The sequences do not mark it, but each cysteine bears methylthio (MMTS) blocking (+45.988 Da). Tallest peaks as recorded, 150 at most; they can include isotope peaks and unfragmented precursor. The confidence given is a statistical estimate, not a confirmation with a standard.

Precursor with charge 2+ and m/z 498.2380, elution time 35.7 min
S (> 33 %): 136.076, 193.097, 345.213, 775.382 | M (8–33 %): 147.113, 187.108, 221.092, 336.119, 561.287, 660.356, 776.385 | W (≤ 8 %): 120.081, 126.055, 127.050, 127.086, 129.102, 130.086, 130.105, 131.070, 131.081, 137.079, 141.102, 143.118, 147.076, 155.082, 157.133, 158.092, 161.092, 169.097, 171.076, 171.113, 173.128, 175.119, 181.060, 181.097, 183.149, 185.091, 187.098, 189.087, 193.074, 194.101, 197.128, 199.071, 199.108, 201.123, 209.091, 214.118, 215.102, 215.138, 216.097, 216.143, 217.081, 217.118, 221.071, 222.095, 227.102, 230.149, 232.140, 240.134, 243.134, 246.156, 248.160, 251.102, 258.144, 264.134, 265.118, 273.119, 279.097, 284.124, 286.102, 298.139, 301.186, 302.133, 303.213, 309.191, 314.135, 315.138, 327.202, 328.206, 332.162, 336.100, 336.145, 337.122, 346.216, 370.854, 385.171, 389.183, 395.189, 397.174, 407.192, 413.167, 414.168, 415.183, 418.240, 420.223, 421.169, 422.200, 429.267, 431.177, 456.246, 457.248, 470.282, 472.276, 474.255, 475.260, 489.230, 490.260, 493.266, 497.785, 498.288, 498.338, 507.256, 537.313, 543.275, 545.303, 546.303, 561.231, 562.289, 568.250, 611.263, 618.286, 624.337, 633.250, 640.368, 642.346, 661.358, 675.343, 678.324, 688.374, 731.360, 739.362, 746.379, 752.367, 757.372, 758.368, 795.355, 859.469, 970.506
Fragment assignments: 147.113 y1, 248.160 y2, 345.213 y3, 474.255 y4, 561.287 y5, 660.356 y6, 775.382 y7, 221.092 b2, 336.119 b3, 129.102 y1-H2O, 130.086 y1-NH3, 230.149 y2-H2O, 327.202 y3-H2O, 456.246 y4-H2O, 543.275 y5-H2O, 642.346 y6-H2O, 757.372 y7-H2O, 633.250 b6-H2O, 193.097 a2, 489.230 precursor-H2O^2, 169.097 internal VS-H2O, 171.113 internal PT-CO, 181.097 internal PT-H2O, 187.108 internal VS, 189.087 internal SE-CO, 199.071 internal SE-H2O, 199.108 internal PT, 209.091 internal EP-H2O, 215.102 internal DV, 217.081 internal SE, 227.102 internal EP, 251.102 internal YD-CO, 279.097 internal YD, 284.124 internal DVS-H2O, 302.133 internal DVS, 314.135 internal SEP, 415.183 internal SEPT, 431.177 internal DVSE, 136.076 immonium Y, 130.105 y1-H2O+i, 137.079 immonium Y+i, 194.101 a2+i, 222.095 b2+i, 315.138 internal SEP+i, 328.206 y3-H2O+i, 337.122 b3+i, 346.216 y3+i, 457.248 y4-H2O+i, 475.260 y4+i, 562.289 y5+i, 661.358 y6+i, 776.385 y7+i
Best candidate: GYDVSEPTK
Confidence: 99%
Also possible: none
Mods: none
Formula: C43H66N10O17
Calculated monoisotopic mass: 994.4607 Da
Explained intensity: 87%
Bond coverage: 7 of 8
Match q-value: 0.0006
Protein match: carbonic anhydrase (AXG93_1865s1160, A0A176WG83)
Location: 123-131
Taxon: Marchantia polymorpha
Observed mass: 994.461 Da
Cleavage: one end was not made by the enzyme
Order not shown by the fragments: G1-Y2

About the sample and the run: Sample from Marchantia polymorpha. Proteins were digested with trypsin. Instrument: Orbitrap Exploris 480, HCD.